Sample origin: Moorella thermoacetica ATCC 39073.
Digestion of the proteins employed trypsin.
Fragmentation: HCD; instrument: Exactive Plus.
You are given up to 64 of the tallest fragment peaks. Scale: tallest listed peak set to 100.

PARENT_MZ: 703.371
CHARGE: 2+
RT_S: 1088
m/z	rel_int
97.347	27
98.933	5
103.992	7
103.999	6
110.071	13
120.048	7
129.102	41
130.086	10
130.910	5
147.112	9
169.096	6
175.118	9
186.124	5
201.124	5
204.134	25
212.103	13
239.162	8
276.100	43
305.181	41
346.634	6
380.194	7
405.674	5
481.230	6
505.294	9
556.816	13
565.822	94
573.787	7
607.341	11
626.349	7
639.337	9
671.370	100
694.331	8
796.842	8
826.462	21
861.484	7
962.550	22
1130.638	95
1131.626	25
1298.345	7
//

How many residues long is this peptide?
14 residues in total.

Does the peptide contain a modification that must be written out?
Yes: oxidation on M3.

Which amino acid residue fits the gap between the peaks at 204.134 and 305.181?
The two peaks differ by 101.047; this matches threonine (T), residue mass 101.048.

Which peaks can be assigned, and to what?
147.112 is y1 +K; 204.134 is y2 +G; 305.181 is y3 +T; 505.294 is y5 +TV; 962.550 is y9; 1130.638 is y11 +PA; 565.822 is y11++; 639.337 is y12++ +M[Oxidation]; 276.100 is b3 +AGM[Oxidation]; 129.102 is y1-H2O; 130.086 is y1-NH3; 186.124 is y2-H2O; 556.816 is y11-H2O++; 607.341 is y12-CH4SO++; 212.103 is b3-CH4SO; 380.194 is b5-CH4SO; 671.370 is p-CH4SO++; 169.096 is internal-PA; 201.124 is internal-VT; 626.349 is internal-PATEKV

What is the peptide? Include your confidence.
AGM[Oxidation]PATEKVTVTGK
Confidence: 99%
Not ruled out: none

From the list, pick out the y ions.
y1, y2, y3, y5, y9, y11 and y12.